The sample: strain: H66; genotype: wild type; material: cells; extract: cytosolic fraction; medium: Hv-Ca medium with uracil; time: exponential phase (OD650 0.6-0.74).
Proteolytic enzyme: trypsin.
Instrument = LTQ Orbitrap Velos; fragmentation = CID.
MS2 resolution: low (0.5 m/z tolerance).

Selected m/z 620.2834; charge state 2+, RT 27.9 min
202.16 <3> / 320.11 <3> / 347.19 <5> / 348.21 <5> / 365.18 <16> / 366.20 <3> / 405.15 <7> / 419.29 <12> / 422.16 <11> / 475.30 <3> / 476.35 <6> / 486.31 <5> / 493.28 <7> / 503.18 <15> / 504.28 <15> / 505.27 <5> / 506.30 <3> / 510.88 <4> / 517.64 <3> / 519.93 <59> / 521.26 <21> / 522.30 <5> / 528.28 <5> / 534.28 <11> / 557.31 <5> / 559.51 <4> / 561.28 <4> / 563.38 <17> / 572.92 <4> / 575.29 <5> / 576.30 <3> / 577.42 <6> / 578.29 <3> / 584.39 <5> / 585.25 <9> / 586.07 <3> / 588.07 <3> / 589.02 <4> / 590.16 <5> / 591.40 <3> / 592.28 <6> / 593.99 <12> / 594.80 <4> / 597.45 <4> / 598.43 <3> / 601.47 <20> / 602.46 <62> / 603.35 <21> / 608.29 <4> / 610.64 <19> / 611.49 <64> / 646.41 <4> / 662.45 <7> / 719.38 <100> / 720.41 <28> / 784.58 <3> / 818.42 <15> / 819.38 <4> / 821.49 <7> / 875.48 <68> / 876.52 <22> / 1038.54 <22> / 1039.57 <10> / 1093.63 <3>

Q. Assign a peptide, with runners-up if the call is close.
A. NSYGVGQDGSQK, probability 0.99

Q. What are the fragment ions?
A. b2 = 202.16; b3-H2O = 347.19; b3 = 365.18; b3 iso1 = 366.20; b4-NH3 = 405.15; y4 = 419.29; b4 = 422.16; a5 = 493.28; b5-H2O = 503.18; y10++ = 519.93; b5 = 521.26; b5 iso1 = 522.30; y5 = 534.28; b6-NH3 = 561.28; y11++ = 563.38; b6 = 578.29; prec-H2O++ = 611.49; y6 = 662.45; y7 = 719.38; y7 iso1 = 720.41; y8 = 818.42; y8 iso1 = 819.38; b8 = 821.49; y9 = 875.48; y9 iso1 = 876.52; y10 = 1038.54; y10 iso1 = 1039.57; b11 = 1093.63

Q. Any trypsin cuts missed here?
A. There are none.